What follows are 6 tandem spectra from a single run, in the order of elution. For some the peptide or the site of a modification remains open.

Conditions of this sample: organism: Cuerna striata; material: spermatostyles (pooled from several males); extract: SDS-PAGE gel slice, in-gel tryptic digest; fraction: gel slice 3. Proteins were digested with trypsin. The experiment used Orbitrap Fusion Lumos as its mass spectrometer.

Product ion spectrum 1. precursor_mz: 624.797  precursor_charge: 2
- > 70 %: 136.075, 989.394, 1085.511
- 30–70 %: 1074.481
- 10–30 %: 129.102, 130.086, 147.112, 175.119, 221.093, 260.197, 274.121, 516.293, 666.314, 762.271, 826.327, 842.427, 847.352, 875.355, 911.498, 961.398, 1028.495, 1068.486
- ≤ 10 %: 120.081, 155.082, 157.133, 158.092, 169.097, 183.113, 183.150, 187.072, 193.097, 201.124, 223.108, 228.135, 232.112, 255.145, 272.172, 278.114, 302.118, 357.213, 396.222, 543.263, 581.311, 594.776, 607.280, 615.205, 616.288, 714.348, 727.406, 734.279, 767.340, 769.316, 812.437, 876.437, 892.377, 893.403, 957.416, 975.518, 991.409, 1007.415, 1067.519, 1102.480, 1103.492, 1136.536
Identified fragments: y1 (147.112); y2 (260.197); y7 (842.427); y9 (1028.495); y10 (1085.511); y10²⁺ (543.263); b2 (221.093); b3 (278.114); b6 (615.205); b7 (762.271); b8 (875.355); b9 (989.394); b10 (1102.480); y1-H2O (129.102); y1-NH3 (130.086); y3-NH3 (357.213); y10-H2O (1067.519); y10-NH3 (1068.486); a2 (193.097); a7 (734.279); a8 (847.352); a9 (961.398); a10 (1074.481); precursor-NH3²⁺ (616.288); internal-GE (187.072); internal-IN (228.135); Imm-F (120.081); Imm-Y (136.075); b10+i (1103.492)
Candidate: YGGEDAFINIK and a sodium ion in place of a proton (+21.982 Da), position not fixed by the fragments 0.90

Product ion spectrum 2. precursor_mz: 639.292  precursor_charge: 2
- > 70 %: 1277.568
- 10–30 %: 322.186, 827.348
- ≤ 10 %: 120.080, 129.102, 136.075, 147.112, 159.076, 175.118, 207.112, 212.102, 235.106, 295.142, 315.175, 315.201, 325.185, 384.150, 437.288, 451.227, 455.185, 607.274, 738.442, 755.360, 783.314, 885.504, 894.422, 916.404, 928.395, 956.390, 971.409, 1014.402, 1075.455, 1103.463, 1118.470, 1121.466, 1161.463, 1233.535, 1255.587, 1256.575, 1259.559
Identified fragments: y1 (175.118); y2 (322.186); y3 (451.227); y7 (894.422); b3 (384.150); b7 (827.348); b8 (956.390); b9 (1103.463); y8-NH3 (1014.402); y9-NH3 (1161.463); a8 (928.395); precursor (1277.568); Imm-F (120.080)
Candidate: VFDNLTDEFR with a sodium ion in place of a proton (+21.982 Da) (unlocalised) 0.40 / other 0.60

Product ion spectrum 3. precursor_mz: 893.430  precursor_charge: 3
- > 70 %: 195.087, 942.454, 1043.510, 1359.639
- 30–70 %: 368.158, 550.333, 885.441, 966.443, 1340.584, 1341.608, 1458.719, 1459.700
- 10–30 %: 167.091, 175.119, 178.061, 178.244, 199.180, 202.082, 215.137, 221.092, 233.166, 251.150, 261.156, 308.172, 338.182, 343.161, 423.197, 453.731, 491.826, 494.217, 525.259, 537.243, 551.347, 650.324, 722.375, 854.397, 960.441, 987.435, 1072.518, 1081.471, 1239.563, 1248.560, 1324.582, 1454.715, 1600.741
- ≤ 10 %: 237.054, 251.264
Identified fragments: y2 (261.156); y4 (525.259); y11 (1239.563); y12 (1340.584); y14 (1600.741); b2 (195.087); b3 (308.172); b4 (423.197); b5 (537.243); b6 (650.324); a2 (167.091); internal-LDN (343.161)
Candidate: GHLDNISNNLFLTATNAENNELNK, carrying a sodium ion in place of a proton (+21.982 Da) at an undetermined site 0.40 / other 0.60

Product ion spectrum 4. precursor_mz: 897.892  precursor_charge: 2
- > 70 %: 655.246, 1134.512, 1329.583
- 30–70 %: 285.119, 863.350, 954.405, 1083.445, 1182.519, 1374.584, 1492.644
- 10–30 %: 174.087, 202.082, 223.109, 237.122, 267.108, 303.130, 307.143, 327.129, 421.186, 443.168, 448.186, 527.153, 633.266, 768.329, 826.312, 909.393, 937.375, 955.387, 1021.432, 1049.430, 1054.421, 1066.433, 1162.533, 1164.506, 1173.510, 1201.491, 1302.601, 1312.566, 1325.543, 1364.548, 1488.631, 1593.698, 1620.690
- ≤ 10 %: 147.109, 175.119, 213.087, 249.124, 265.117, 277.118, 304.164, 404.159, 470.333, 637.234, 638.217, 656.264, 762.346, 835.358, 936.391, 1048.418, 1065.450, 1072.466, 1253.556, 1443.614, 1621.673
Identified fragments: y2 (307.143); y3 (421.186); y5 (633.266); y8 (1083.445); y9 (1182.519); y10 (1329.583); y11 (1492.644); y12 (1593.698); b2 (202.082); b3 (303.130); b7 (863.350); b8 (1049.430); b9 (1162.533); b11 (1374.584); b12 (1488.631); y3-NH3 (404.159); y8-H2O (1065.450); y8-NH3 (1066.433); y9-H2O (1164.506); y10-NH3 (1312.566); b3-H2O (285.119); b4-H2O (448.186); a2 (174.087); a7 (835.358); a8 (1021.432); a9 (1134.512); internal-PD (213.087); internal-TY-CO (237.122); internal-TY (265.117); internal-PDN (327.129)
Candidate: NSTYFVEWIPDNC(+57.02)K plus a sodium ion in place of a proton (+21.982 Da), site not determined 0.90

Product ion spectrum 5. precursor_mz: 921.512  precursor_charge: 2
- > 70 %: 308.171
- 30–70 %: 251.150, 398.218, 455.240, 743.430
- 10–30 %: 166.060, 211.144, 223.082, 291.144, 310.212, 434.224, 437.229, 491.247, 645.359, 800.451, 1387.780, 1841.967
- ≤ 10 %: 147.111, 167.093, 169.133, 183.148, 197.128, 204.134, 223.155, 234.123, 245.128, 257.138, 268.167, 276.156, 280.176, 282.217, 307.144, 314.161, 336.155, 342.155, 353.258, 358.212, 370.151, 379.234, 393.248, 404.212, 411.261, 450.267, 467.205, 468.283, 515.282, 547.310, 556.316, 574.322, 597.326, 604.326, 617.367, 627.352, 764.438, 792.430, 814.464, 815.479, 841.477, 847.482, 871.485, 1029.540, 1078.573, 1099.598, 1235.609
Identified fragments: y1 (147.111); y2 (276.156); y4 (434.224); y5 (547.310); y7 (743.430); y8 (814.464); y10 (1078.573); y13 (1387.780); b2 (308.171); b3 (455.240); b6 (764.438); b9 (1099.598); b3-H2O (437.229); b7-H2O (847.482); a2 (280.176); internal-PV-CO (169.133); internal-PL-CO (183.148); internal-PV (197.128); internal-PL (211.144); internal-FP (245.128); internal-APV (268.167); internal-PLV (310.212); internal-H(+57.02)F-CO (314.161); internal-TYA (336.155); internal-H(+57.02)F (342.155); internal-FPL (358.212); internal-PLVT (411.261); internal-PVISA (468.283); internal-PLVTY (574.322); internal-PVISAE (597.326); internal-PLVTYA (645.359)
Candidate: IH(+57.02)FPLVTYAPVISAEK 0.55 / (+57.02)-IHFPLVTYAPVISAEK 0.20 / other 0.25
Positional isomers that this scan does not fully resolve.

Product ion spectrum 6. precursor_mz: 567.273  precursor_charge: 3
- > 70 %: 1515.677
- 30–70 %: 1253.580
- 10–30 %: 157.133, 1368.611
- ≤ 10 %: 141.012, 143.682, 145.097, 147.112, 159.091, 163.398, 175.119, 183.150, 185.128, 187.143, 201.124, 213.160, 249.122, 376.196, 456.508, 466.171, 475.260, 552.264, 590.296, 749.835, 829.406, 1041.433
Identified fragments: y1 (175.119); y3 (376.196); y4 (475.260); y8 (1041.433); y10 (1253.580); y11 (1368.611); y12 (1515.677); b2 (185.128); y12-NH3²⁺ (749.835); a2 (157.133); internal-IV (213.160); Imm-W (159.091)
Candidate: AIFDIVNWEDVSNR with a sodium ion in place of a proton (+21.982 Da); the site is not settled 0.90